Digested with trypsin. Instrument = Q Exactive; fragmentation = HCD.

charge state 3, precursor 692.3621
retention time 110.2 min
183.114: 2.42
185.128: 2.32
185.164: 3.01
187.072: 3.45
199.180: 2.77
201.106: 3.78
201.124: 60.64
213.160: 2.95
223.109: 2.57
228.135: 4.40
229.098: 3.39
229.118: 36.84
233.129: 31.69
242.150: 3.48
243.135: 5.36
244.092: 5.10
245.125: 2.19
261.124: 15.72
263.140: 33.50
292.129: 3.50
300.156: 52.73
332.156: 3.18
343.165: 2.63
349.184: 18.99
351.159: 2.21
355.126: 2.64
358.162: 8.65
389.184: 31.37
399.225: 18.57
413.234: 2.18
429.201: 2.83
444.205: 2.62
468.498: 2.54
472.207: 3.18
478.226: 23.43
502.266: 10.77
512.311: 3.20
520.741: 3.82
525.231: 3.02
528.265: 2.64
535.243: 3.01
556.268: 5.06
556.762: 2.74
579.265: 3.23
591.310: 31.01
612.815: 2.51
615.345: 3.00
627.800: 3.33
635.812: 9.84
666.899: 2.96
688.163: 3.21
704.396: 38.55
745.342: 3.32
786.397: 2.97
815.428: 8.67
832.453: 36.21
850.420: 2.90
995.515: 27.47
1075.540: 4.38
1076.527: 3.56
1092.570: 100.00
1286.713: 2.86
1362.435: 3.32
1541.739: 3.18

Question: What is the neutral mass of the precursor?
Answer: 2074.064 Da. Working: subtract the proton mass 1.00728 from the m/z, then multiply by 3.

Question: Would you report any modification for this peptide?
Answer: No, there is none to report.

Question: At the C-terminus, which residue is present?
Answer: Arginine, symbol R.

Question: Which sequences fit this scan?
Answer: DIAVLEDAGVPYQLLESSR
Probability correct: 0.99
Other candidates: none found

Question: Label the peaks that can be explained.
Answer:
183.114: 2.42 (unassigned)
185.128: 2.32 (int IA)
185.164: 3.01 (int VL-CO)
187.072: 3.45 (int DA)
199.180: 2.77 (unassigned)
201.106: 3.78 (unassigned)
201.124: 60.64 (a2)
213.160: 2.95 (int VL)
223.109: 2.57 (unassigned)
228.135: 4.40 (int AGV)
229.098: 3.39 (unassigned)
229.118: 36.84 (b2)
233.129: 31.69 (int PY-CO)
242.150: 3.48 (int QL)
243.135: 5.36 (int LE)
244.092: 5.10 (int DAG)
245.125: 2.19 (y2-NH3)
261.124: 15.72 (int PY)
263.140: 33.50 (unassigned)
292.129: 3.50 (int YQ)
300.156: 52.73 (b3)
332.156: 3.18 (y3-NH3)
343.165: 2.63 (unassigned)
349.184: 18.99 (y3)
351.159: 2.21 (unassigned)
355.126: 2.64 (unassigned)
358.162: 8.65 (int LED)
389.184: 31.37 (int PYQ)
399.225: 18.57 (b4)
413.234: 2.18 (unassigned)
429.201: 2.83 (int LEDA)
444.205: 2.62 (unassigned)
468.498: 2.54 (unassigned)
472.207: 3.18 (unassigned)
478.226: 23.43 (y4)
502.266: 10.77 (int PYQL)
512.311: 3.20 (b5)
520.741: 3.82 (unassigned)
525.231: 3.02 (unassigned)
528.265: 2.64 (unassigned)
535.243: 3.01 (unassigned)
556.268: 5.06 (unassigned)
556.762: 2.74 (unassigned)
579.265: 3.23 (unassigned)
591.310: 31.01 (y5)
612.815: 2.51 (unassigned)
615.345: 3.00 (unassigned)
627.800: 3.33 (unassigned)
635.812: 9.84 (unassigned)
666.899: 2.96 (unassigned)
688.163: 3.21 (unassigned)
704.396: 38.55 (y6)
745.342: 3.32 (unassigned)
786.397: 2.97 (unassigned)
815.428: 8.67 (y7-NH3)
832.453: 36.21 (y7)
850.420: 2.90 (unassigned)
995.515: 27.47 (y8)
1075.540: 4.38 (y9-NH3)
1076.527: 3.56 (unassigned)
1092.570: 100.00 (y9)
1286.713: 2.86 (unassigned)
1362.435: 3.32 (unassigned)
1541.739: 3.18 (unassigned)

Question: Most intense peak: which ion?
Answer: It is y9 at m/z 1092.570: the last 9 residues (PYQLLESSR), charge 1+.

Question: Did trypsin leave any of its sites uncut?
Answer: Missed sites: 0.

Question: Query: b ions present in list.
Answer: b2, b3, b4 and b5.